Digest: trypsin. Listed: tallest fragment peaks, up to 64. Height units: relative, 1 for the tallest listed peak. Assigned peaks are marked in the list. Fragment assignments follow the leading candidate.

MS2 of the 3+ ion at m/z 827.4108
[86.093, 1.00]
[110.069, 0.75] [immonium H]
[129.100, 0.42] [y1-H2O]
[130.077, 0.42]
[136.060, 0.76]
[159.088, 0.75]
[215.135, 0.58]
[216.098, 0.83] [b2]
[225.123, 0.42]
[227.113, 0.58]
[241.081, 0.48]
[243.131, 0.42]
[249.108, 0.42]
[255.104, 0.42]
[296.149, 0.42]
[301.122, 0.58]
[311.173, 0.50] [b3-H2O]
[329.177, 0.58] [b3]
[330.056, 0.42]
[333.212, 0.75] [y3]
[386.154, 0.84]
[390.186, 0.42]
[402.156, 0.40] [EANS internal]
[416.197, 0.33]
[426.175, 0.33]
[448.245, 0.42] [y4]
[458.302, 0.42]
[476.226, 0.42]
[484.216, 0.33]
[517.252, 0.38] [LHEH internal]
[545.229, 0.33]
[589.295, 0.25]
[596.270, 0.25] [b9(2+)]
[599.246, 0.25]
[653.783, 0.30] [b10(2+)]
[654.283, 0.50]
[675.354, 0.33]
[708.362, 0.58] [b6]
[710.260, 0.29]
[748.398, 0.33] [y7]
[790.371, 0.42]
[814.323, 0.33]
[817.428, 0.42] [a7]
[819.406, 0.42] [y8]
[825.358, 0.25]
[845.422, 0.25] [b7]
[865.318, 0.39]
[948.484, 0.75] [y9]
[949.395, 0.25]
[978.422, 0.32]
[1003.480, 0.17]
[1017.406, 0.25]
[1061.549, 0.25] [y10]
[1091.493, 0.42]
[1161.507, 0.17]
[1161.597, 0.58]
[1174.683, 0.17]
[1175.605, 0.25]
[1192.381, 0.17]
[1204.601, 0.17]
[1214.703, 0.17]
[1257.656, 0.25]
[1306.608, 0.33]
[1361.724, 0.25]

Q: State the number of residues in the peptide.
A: Peptide length = 21 residues.

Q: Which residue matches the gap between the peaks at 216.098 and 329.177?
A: The spacing of 113.079 matches leucine or isoleucine (L/I), whose residue mass is 113.084.

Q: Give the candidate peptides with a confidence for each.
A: NTLLHEHWC[Carbamidomethyl]DLLEANSVDSVK - 99%

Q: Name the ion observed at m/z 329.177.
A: At m/z 329.177 the ion is b3, which denotes the first 3 residues (NTL), charge 1+.

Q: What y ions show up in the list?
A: y3, y4, y7, y8, y9 and y10.

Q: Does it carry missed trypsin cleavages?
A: None were missed.

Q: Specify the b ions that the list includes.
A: b2, b3, b6, b7, b9 and b10.